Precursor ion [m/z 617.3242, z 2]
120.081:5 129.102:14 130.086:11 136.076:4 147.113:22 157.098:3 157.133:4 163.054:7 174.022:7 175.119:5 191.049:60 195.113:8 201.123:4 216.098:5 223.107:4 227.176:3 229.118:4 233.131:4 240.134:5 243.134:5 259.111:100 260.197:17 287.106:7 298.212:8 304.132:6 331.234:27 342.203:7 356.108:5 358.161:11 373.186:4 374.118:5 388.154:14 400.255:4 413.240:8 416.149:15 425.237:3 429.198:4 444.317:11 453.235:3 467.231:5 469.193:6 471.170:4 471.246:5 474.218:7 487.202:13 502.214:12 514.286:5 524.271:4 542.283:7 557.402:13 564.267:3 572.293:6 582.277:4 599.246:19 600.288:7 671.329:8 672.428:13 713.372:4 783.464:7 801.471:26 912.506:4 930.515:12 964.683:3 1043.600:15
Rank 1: (carb)-M(ox)LEEDLLALK (very high, 99%)
Modified residues: carbamylation on the N-terminus and oxidation on M1; Monoisotopic mass: 1232.6322 Da; Explained intensity: 51%; Backbone bonds with an ion: 9 of 9; Protein match: 3-hydroxyisobutyryl-CoA hydrolase, mitochondrial (HIBCH, Q6NVY1); Protein positions: 224-233; Protein's organism: Homo sapiens; Precursor neutral mass: 1232.634 Da; Stretches of unproven order: none
Peak labels: 129.10 y1-H2O; 130.09 y1-NH3; 147.11 y1; 163.05 a1; 191.05 b1; 240.13 b2-CH4SO; 260.20 y2; 298.21 int LLA; 304.13 b2; 331.23 y3; 342.20 int DLL; 356.11 int EED-H2O; 358.16 int EDL; 374.12 int EED; 413.24 int DLLA; 444.32 y4; 471.25 int EDLL; 487.20 int LEED; 557.40 y5; 672.43 y6; 783.46 y7-H2O; 801.47 y7; 912.51 y8-H2O; 930.52 y8; 1043.60 y9

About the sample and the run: The sample was prepared from Homo sapiens. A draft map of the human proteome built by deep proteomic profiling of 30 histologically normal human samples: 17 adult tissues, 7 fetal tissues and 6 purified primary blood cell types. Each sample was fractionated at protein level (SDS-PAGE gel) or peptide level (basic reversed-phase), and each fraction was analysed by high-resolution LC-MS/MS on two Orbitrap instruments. Sample details: clinical group: histologically normal; time: adult; material: CD4+ T cells; extract: basic reversed-phase peptide fractionation; method: basic reversed-phase fractionation, LTQ Orbitrap Elite; fraction: 08. Fragmentation method: HCD.